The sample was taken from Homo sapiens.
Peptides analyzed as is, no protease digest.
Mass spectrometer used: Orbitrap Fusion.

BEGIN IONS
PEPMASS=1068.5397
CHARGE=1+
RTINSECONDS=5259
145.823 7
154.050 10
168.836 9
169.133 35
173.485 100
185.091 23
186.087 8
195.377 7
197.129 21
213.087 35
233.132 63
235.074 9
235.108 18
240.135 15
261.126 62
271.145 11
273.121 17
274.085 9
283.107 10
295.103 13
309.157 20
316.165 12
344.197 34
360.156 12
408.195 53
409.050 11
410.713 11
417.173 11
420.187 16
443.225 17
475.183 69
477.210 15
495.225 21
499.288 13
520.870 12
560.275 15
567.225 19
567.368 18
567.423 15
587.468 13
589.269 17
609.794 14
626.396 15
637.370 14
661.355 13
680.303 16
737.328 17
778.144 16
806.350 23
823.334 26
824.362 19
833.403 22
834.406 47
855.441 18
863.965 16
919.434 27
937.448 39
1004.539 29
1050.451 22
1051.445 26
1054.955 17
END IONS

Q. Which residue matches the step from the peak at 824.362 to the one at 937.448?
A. They sit 113.086 apart, and that matches leucine or isoleucine (L/I) (residue mass 113.084).

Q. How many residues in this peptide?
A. A total of 10 residues.

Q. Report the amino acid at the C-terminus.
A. The residue is leucine or isoleucine (L/I).

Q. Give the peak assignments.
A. 661.355 -> y(7), 261.126 -> b(2) +M(+15.99)L, 408.195 -> b(3) +F, 495.225 -> b(4) +S, 680.303 -> b(6) +GQ, 737.328 -> b(7) +G, 824.362 -> b(8) +S, 937.448 -> b(9) +L, 499.288 -> y(5)-H2O, 197.129 -> b(2)-CH4SO, 344.197 -> b(3)-CH4SO, 806.350 -> b(8)-H2O, 919.434 -> b(9)-H2O, 233.132 -> a(2), 1004.539 -> precursor-CH4SO, 273.121 -> int. SGQ, 420.187 -> int. FSGQ

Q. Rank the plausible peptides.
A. M(+15.99)LFSGQGSLL
Confidence: firm

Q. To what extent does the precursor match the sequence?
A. Since the calculated m/z is 1068.5394, the error works out to +0.3 ppm.

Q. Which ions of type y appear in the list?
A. y7.